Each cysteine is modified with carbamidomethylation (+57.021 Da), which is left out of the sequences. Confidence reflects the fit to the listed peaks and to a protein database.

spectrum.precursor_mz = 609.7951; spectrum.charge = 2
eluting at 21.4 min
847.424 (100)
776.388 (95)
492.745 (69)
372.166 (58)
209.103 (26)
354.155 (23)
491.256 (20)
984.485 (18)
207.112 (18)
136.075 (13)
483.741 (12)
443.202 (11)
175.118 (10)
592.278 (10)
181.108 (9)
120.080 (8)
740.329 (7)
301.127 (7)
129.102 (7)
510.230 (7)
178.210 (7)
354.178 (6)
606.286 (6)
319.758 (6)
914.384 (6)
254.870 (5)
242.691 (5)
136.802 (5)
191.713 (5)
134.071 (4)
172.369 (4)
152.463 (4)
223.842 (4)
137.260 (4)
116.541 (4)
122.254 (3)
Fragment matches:
mz,ion
175.118,y1
491.256,y4
606.286,y5
776.388,y7
847.424,y8
984.485,y9
492.745,y9++
372.166,b3
443.202,b4
483.741,y9-H2O++
354.155,b3-H2O
207.112,a2
181.108,internal HA-CO
209.103,internal HA
301.127,internal YH
136.075,imm Y
Best hit: AYHAGLDNTTR 99%
Chemical formula: C51H79N17O18 | Calculated mass: 1217.5789 Da | Error: -2.7 ppm | Intensity explained: 82% | Organism: Flavobacterium johnsoniae

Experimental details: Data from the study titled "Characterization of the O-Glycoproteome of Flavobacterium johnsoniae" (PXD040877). The material is from Flavobacterium johnsoniae UW101. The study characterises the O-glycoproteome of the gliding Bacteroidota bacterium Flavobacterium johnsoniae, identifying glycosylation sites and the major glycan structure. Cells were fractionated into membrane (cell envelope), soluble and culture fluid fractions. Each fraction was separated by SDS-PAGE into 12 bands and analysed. The sample: strain: UW101; extract: SDS-PAGE gel bands, trypsin digest. Enzyme used for proteolysis: trypsin. Instrument of acquisition: Orbitrap Fusion Lumos.